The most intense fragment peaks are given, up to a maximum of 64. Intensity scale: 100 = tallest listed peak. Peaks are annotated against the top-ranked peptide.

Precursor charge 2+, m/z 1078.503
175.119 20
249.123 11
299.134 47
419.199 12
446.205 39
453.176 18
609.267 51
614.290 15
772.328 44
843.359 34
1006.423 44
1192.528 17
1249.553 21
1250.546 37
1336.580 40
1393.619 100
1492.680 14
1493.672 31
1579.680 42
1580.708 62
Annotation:
mz,ion
175.119,y1 +R
453.176,y3 +M(+31.99)D
609.267,y5 +GV
772.328,y6 +Y
843.359,y7 +A
1006.423,y8 +Y
1192.528,y10 +SV
1249.553,y11 +G
1336.580,y12 +S
1393.619,y13 +G
1492.680,y14 +V
1579.680,y15 +S
249.123,int TF
Plausible peptides:
* ISGATFSVGSGSVYAYGVM(+31.99)DR	good, 85%
Mods: dioxidation on M19
Cleavages seen: 12 of 20
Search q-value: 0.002
Protein match: Proteasome subunit beta type-5 (PSMB5, P28074)
Residues: 180-200
Organism: Homo sapiens
Neutral mass: 2154.991 Da

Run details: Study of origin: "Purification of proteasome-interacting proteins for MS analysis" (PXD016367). Sample: Homo sapiens. The study screens for proteins that interact with the proteasome in human HCT116 cells. Cells with an endogenous PSMD6-EGFP-3xFLAG knock-in and untagged wild-type cells were formaldehyde cross-linked, and proteasome complexes were affinity-purified with anti-FLAG beads for LC-MS/MS, with wild type as the background control. Conditions of this sample: strain: HCT116; material: cells; genotype: PSMD6-EGFP-3xFLAG knock-in (homozygous); treatment: formaldehyde cross-linking 0.2%; extract: anti-FLAG pull-down, FLAG peptide elution. For digestion, trypsin was used. The instrument in this experiment was Q Exactive; ions were fragmented by HCD.